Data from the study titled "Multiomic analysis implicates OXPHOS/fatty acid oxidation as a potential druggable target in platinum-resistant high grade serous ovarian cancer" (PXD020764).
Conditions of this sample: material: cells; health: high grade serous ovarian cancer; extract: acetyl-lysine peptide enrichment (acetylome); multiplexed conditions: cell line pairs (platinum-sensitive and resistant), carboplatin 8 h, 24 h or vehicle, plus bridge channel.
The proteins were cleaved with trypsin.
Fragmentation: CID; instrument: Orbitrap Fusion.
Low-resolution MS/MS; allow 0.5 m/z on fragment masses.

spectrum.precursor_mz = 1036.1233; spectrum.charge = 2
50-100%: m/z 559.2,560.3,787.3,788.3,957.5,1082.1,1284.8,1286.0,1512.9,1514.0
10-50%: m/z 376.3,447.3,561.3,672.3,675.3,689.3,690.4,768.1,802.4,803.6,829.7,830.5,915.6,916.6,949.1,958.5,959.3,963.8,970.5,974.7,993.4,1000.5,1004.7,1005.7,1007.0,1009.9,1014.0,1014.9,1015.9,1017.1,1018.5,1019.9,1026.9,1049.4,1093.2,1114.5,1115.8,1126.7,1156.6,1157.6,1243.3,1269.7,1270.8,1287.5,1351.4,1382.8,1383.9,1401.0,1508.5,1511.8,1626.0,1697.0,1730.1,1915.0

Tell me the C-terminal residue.
K (lysine).

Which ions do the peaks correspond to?
y_1 376.3, y_2 447.3, b_3 559.2, b_4 672.3, y_4 689.3, y_4 isotope 690.4, b_5 787.3, b_5 isotope 788.3, y_5 802.4, y_6 915.6, b_6 957.5, b_6 isotope 958.5, p-H2O 2+ 1026.9, y_8 1114.5, b_8 1156.6, b_8 isotope 1157.6, b_9 1269.7, y_9 1284.8, b_10 1382.8, b_11 1511.8, y_11 1512.9, y_11 isotope 1514.0

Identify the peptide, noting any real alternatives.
{"[+229.1629]-LTDLDK[+42.0106]AQLLEIAK[+229.1629]": "99%"}

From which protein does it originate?
Protein SON (SON, P18583), residues 2050 to 2063.

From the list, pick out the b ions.
b3, b4, b5, b6, b8, b9, b10 and b11.